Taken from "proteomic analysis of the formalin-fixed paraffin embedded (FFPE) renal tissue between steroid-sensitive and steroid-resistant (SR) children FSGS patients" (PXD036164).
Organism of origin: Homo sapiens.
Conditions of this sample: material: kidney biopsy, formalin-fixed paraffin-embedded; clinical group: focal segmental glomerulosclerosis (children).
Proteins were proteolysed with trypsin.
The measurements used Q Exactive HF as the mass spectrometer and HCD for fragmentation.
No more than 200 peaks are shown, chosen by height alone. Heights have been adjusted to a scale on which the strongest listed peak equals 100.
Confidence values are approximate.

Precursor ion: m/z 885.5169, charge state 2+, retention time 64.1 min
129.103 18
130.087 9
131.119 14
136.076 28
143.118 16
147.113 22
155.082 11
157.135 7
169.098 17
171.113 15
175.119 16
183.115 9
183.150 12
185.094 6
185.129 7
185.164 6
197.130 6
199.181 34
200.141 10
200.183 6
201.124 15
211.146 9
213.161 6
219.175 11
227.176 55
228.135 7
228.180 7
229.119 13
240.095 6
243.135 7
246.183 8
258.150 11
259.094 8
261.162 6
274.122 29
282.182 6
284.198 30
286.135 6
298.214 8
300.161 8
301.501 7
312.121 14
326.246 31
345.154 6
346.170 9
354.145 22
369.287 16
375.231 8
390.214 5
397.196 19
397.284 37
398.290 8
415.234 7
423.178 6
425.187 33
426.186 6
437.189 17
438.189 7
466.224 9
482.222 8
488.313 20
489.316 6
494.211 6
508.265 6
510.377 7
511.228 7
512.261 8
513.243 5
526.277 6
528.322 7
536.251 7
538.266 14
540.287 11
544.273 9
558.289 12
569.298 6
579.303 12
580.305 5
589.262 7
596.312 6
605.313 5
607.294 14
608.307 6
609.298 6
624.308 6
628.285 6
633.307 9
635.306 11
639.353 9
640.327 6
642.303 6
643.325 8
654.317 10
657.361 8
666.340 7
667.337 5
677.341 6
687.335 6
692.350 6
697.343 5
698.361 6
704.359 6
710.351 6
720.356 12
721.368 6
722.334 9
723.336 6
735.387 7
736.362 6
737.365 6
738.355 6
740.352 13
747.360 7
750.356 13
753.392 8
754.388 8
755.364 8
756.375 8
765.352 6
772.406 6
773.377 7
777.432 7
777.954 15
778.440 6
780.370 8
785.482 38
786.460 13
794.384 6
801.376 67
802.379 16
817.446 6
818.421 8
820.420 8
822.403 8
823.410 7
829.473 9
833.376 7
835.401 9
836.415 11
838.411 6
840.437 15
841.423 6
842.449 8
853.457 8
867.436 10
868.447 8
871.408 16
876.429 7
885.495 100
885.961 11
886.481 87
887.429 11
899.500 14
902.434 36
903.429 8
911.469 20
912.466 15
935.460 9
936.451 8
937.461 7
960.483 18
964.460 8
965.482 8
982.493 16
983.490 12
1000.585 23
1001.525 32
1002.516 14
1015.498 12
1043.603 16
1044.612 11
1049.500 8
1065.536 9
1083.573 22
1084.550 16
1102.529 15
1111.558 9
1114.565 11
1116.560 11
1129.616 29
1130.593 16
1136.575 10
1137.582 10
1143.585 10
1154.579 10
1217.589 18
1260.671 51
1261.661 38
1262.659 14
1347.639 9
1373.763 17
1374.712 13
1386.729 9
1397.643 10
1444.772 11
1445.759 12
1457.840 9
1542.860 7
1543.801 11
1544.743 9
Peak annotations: 129.103 is y(1)-H2O, 130.087 is y(1)-NH3, 147.113 is y(1), 199.181 is a(2), 200.183 is a(2)+i, 227.176 is b(2), 228.180 is b(2)+i, 246.183 is y(2), 284.198 is internal IVA, 326.246 is b(3), 369.287 is a(4), 375.231 is y(3), 397.284 is b(4), 398.290 is b(4)+i, 488.313 is y(4), 489.316 is y(4)+i, 785.482 is y(7), 1000.585 is y(9), 1129.616 is y(10), 1260.671 is y(11), 1444.772 is y(13)
Top hit: IIVAIMETNPSILEVK, probability 0.99
Calculated mass: 1769.0009 Da
Precursor error: +10.4 ppm
Bonds covered: 11 of 15
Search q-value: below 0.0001
Protein: Rab11 family-interacting protein 3 (RAB11FIP3, O75154)
Position in protein: 741-756
Precursor neutral mass: 1769.019 Da